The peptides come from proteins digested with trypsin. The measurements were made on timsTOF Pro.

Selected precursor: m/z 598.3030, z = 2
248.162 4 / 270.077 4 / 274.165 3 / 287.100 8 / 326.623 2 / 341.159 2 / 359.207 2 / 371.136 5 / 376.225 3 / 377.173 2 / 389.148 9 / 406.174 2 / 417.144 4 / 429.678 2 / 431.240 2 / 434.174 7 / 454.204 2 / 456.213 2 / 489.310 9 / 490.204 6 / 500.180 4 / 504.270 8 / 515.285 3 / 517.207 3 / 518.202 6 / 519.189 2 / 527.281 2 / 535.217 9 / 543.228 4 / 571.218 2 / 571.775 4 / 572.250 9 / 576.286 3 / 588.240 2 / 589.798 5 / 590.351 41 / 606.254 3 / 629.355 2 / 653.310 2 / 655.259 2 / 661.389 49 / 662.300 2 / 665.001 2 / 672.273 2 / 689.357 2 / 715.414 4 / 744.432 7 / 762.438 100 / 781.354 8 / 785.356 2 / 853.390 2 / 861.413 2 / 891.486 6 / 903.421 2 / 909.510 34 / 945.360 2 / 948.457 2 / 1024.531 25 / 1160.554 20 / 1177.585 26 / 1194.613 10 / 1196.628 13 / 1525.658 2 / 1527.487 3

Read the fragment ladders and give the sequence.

The precursor m/z of 598.3030 at charge 2+ translates to a neutral mass of 1194.591 Da.

y series, C-terminal end first, starting from the mass of water plus a proton (19.018):
y2 248.162: +229.144 = perhaps K + T (order unknown)
y3 376.225: +128.063 = Q
y4 489.310: +113.085 = L/I
y5 590.351: +101.041 = T
y6 661.389: +71.038 = A
y7 762.438: +101.049 = T
y8 909.510: +147.072 = F
y9 1024.531: +115.021 = D
From the last y ion up to MH+: 171.07 = perhaps G + N (order unknown)

With a proton (1.007) as the starting point, the b ladder from the N-terminus reads:
b(n) 287.100: +286.093 = a stretch that the mass alone does not identify
b(n) 434.174: +147.074 = F
b(n) 535.217: +101.043 = T
b(n) 606.254: +71.037 = A
b(n) 948.457: +342.203 = a stretch that the mass alone does not identify
Subtracting water and the last b ion from MH+: 229.13 = perhaps K + T (order unknown)

Partial sequence: [gap 171.07]DFTATLQ[gap 229.144]. L = Leu or Ile.

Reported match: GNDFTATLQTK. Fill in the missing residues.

GN weighs 171.064, for the gap of 171.07.
TK weighs 229.143, for the gap of 229.144.
Its calculated mass is 1194.588 Da, and the precursor gives 1194.591.

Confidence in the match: 99%
Ions assigned: 762.438 y7+ | 661.389 y6+ | 590.351 y5+ | 909.510 y8+ | 1024.531 y9+ | 535.217 b5+ | 489.310 y4+ | 287.100 b3+ | 744.432 y7-H2O+ | 434.174 b4+ | 891.486 y8-H2O+ | 589.798 precursor-NH3++ | 270.077 b3-NH3+ | 417.144 b4-NH3+ | 248.162 y2+ | 517.207 b5-H2O+ | 376.225 y3+ | 606.254 b6+ | 948.457 b9+ | 406.174 a4+ | 588.240 b6-H2O+